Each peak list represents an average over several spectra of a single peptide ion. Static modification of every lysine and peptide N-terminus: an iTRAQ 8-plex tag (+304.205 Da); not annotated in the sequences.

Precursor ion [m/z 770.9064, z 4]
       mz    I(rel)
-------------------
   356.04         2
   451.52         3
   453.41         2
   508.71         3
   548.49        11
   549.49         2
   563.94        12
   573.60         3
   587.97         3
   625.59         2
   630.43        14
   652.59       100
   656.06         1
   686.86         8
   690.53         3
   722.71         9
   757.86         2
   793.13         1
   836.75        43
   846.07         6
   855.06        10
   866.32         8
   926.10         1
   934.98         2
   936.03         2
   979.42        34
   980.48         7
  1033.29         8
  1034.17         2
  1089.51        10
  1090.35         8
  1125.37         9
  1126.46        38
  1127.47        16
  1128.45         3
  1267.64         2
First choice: DSEDDLFPSVLDALNEIAFHPK (almost certain)
Molecular formula: C125[13C]14H214N32[15N]2O44 | Monoisotopic mass: 3079.5964 Da | Share of listed intensity explained: 91% | Backbone bonds with an ion: 12 of 21 | Source protein: Stromal processing peptidase, chloroplastic (SPP, Q9FIH8) | Taxon: Arabidopsis thaliana
Peaks accounted for:
508.71 → y6++
548.49 → y2
549.49 → y2 isotope
563.94 → b7++
573.60 → y7++
630.43 → y8++
652.59 → y15+++
686.86 → y9++
722.71 → y10++
836.75 → y12++
846.07 → b13-H2O++
855.06 → b13++
866.32 → b5
979.42 → b6
980.48 → b6 isotope
1033.29 → b16++
1089.51 → b17++
1125.37 → b18++
1126.46 → b7
1127.47 → b7 isotope

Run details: Taxon: Arabidopsis thaliana. The fragmentation method was CID. Expect fragment mass errors of up to 0.5 m/z.